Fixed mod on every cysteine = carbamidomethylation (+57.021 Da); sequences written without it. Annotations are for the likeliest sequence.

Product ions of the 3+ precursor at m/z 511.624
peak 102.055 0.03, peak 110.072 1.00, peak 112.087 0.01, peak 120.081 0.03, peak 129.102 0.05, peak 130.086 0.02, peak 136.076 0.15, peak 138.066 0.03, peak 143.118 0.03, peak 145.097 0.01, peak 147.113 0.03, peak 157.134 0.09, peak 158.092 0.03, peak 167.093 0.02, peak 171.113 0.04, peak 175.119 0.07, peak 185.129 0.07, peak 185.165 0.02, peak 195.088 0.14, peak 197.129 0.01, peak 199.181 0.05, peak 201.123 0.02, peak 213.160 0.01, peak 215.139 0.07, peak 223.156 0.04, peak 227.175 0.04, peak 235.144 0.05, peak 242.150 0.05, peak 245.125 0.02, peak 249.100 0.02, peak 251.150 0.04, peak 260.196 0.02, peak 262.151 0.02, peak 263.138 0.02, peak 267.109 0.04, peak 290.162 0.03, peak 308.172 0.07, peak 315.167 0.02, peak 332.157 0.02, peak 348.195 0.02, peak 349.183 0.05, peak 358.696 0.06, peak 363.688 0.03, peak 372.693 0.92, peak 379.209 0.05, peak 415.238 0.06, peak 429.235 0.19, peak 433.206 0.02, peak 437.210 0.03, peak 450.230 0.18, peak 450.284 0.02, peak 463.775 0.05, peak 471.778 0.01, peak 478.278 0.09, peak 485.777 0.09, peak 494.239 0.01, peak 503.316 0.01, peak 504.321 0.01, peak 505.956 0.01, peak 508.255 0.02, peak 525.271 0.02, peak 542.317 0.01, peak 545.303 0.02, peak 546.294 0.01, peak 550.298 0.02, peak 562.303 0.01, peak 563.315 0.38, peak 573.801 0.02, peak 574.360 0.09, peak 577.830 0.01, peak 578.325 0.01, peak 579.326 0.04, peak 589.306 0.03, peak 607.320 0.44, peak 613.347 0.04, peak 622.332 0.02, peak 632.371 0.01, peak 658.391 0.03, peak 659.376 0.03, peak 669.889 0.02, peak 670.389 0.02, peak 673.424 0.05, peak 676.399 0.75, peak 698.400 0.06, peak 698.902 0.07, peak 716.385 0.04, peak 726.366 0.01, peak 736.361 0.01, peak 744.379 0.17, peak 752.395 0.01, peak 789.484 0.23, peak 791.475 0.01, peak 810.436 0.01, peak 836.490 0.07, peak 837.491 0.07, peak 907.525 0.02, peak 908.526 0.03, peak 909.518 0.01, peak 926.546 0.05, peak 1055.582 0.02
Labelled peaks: Imm-E 102.055, Imm-H 110.072, Imm-R-NH3 112.087, int GI-CO 143.118, int IA-CO 157.134, y1-NH3 158.092, a2 167.093, int GI 171.113, y1 175.119, int IA 185.129, b2 195.088, int LT-H2O 197.129, int IL-CO 199.181, int LT 215.139, int HI-CO 223.156, int IL 227.175, int GIA 242.150, y2-NH3 245.125, int EH-H2O 249.100, int HI 251.150, y2 262.151, int EH 267.109, b3-H2O 290.162, b3 308.172, y3-NH3 332.157, y3 349.183, b7-H2O++ 363.688, b7++ 372.693, b4 379.209, b8++ 429.235, y4-NH3 433.206, y4 450.230, a5 450.284, y8++ 463.775, b5 478.278, b9++ 485.777, b10++ 542.317, y5-H2O 545.303, y5-NH3 546.294, y5 563.315, y10++ 577.830, a6 579.326, b6-H2O 589.306, b6 607.320, y11++ 613.347, y6-H2O 658.391, y6-NH3 659.376, y12++ 669.889, y12++ isotope 670.389, y6 676.399, y13++ 698.400, y13++ isotope 698.902, a7 716.385, b7-H2O 726.366, b7 744.379, y7 789.484, y8-H2O 908.526, y8-NH3 909.518, y8 926.546, y9 1055.582
Proposed sequence: HGIAVEHILLTSSR
Probability: 0.99
Elemental formula: C67H113N21O20; Calculated mass: 1531.8471 Da; Matched intensity: 84%; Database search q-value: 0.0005; From protein: dTDP-L-rhamnose 4-epimerase (wbiB, Q2SYH7); Protein's organism: Burkholderia thailandensis; Neutral mass: 1531.850 Da; Order not shown by the fragments: none

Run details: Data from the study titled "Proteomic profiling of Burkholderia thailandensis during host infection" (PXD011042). Species listed for the study: Homo sapiens and Burkholderia thailandensis. Sample details: extract: total lysate (input); fraction: gel band 9. The protein sample was treated with trypsin for digestion. The peptides were measured on Q Exactive.